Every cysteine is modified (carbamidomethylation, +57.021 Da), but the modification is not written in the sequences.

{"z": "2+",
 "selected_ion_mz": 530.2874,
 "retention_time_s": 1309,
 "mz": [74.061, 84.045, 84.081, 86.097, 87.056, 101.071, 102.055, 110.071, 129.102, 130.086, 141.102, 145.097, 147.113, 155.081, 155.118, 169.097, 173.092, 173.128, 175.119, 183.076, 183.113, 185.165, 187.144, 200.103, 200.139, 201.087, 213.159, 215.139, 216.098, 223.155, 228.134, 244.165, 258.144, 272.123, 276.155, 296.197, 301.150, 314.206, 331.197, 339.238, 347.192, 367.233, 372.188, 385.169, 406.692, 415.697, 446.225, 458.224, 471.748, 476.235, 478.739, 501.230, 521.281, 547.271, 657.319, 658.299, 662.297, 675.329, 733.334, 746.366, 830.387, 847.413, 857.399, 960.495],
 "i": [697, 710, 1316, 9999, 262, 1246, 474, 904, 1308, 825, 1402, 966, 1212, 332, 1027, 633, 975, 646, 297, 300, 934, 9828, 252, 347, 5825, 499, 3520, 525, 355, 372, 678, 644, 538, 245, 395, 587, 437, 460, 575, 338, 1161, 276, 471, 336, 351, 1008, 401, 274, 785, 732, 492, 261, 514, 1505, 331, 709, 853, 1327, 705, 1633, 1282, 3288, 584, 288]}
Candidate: VLTAQAEAEK (99%)
Modified residues: none
Elemental formula: C45H78N12O17
Monoisotopic mass: 1058.5608 Da
Precursor error: -0.5 ppm
Backbone bonds with an ion: 9 of 9
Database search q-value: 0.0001
Protein match: Flotillin (FLOT2, A0A671YIX3)
Taxon: Sparus aurata
Neutral mass: 1058.560 Da
Labelled peaks:
- immonium L/I, 86.097
- a(2), 185.165
- b(2), 213.159
- y(8), 847.413
- y(7), 746.366
- y(5), 547.271
- y(6), 675.329
- immonium K-NH3, 84.081
- y(1)-H2O, 129.102
- y(8)-NH3, 830.387
- immonium Q, 101.071
- y(1), 147.113
- y(3), 347.192
- y(8)-NH3^2+, 415.697
- int(TA), 173.092
- int(TA-CO), 145.097
- y(1)-NH3, 130.086
- y(9)-H2O^2+, 471.748
- y(4), 476.235
- immonium E-H2O, 84.045
- y(6)-NH3, 658.299
- immonium T, 74.061
- b(3)-H2O, 296.197
- y(2)-H2O, 258.144
- int(LT), 215.139
- prec-H2O^2+, 521.281
- int(AE), 201.087
- immonium E, 102.055
- int(TAQA), 372.188
- b(3), 314.206
- int(TAQ), 301.150
- y(2), 276.155
- int(AQ), 200.103
- int(TA-H2O), 155.081
- y(6)-H2O, 657.319
- int(AE-H2O), 183.076
- y(9), 960.495
- b(4)-H2O, 367.233
- y(4)-H2O, 458.224
- int(LT-CO), 187.144
- int(AEA), 272.123

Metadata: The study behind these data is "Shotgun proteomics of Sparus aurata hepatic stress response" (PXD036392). Organism of origin: Sparus aurata. The sample: material: liver; trial: overcrowding; time: 54 days. For digestion, trypsin was used. Which instrument? Q Exactive.